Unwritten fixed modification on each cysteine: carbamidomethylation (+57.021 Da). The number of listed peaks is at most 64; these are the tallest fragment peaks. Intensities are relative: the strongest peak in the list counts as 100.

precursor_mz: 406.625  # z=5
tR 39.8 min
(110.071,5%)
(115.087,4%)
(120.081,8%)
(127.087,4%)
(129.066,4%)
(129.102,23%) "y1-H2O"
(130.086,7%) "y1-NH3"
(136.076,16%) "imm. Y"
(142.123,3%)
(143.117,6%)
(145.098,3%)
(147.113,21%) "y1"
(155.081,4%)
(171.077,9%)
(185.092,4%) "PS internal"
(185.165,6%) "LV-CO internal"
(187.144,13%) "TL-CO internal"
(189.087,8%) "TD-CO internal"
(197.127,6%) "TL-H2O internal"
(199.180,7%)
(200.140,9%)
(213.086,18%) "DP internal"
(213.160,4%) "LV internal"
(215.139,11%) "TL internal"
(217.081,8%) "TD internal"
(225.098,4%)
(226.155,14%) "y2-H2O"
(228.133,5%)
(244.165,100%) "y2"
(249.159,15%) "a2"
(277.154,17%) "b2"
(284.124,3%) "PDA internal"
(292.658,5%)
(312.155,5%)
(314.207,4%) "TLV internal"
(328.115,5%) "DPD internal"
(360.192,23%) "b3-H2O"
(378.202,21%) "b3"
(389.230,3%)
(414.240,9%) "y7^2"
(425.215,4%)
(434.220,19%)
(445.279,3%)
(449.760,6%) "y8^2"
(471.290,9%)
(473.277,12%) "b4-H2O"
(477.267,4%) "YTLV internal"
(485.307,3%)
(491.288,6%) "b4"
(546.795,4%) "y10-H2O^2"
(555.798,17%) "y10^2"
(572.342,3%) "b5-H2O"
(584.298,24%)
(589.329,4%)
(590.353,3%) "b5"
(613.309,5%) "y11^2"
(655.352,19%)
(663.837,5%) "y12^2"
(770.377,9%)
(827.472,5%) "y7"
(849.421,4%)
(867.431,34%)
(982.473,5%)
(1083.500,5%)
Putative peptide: LYTLVLTDPDAPSRKDPK
Chance of being right: 99%
Mods: none
Monoisotopic mass: 2028.0892 Da
Matched intensity: 65%
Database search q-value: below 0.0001
Measured neutral mass: 2028.089 Da

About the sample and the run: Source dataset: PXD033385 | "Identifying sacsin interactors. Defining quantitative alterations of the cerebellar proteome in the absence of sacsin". The study's record names Homo sapiens and Mus musculus. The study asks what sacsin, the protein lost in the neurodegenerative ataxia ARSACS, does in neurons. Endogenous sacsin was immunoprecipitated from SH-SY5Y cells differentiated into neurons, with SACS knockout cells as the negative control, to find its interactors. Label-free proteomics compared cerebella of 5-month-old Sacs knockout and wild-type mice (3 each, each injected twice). Conditions of this sample: strain: C57BL/6; material: cerebellum; genotype: wild type; extract: whole tissue lysate (8 M urea); method: Orbitrap Exploris 480. Proteolytic enzyme: trypsin. Peptides were fragmented with HCD.